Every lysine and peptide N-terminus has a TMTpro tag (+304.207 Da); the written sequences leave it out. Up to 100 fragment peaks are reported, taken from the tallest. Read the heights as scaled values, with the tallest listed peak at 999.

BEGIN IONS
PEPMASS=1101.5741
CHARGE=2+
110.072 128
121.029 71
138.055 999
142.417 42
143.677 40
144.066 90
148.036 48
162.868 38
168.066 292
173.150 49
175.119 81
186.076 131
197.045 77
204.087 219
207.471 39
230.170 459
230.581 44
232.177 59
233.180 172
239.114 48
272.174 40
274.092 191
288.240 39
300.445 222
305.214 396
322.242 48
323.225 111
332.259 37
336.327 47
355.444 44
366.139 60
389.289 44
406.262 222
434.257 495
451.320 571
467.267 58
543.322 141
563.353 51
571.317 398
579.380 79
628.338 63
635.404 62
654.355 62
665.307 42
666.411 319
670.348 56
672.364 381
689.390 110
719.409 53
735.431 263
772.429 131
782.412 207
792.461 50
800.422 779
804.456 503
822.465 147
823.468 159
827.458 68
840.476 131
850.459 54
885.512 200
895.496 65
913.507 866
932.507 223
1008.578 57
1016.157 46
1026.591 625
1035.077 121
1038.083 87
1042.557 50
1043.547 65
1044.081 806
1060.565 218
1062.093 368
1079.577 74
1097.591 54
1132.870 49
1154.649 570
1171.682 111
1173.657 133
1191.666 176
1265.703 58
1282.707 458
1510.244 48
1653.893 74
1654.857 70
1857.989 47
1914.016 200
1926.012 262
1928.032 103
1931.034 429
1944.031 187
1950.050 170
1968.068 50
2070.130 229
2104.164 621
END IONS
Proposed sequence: EHTQLLQQSS[Phospho]SQK
Estimated probability: 95%
Molecular formula: C78[13C]14H155N22[15N]4O33P
Monoisotopic mass: 2201.1339 Da
Precursor mass error: -0.1 ppm
Share of listed intensity explained: 43%
Bonds covered: 11 of 12
Source protein: E3 ubiquitin-protein ligase LRSAM1 (LRSAM1, Q6UWE0)
Organism: Homo sapiens
Observed mass: 2201.134 Da
Order not shown by the fragments: S9-S10
Ions assigned:
Imm-H 110.072
whole tag 305.214
a1 406.262
b1 434.257
y1 451.320
a2 543.322
b2 571.317
y2 579.380
b3-H2O 654.355
y3 666.411
b3 672.364
y4-H3PO4 735.431
a4 772.429
b4-H2O 782.412
b4 800.422
y5-H3PO4 822.465
a5 885.512
b5-H2O 895.496
b5 913.507
b6-H2O 1008.578
b6 1026.591
b7 1154.649
y8-H3PO4 1191.666
b8 1282.707

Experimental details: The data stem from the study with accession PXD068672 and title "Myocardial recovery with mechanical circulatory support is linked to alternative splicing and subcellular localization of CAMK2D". Sample organism: Homo sapiens. SP3 digestion with Lys-C/trypsin, serial TiO2 then Fe-NTA phosphopeptide enrichment, TMTpro labelling, high-pH reversed-phase fractionation into 12 fractions, nanoLC C18 on Q Exactive HF-X, MS2 by HCD. Sample conditions: material: left ventricular myocardium. Digest: trypsin. The data come from Q Exactive HF-X. Fragments with a clear isotope pattern were recalculated as singly charged ions.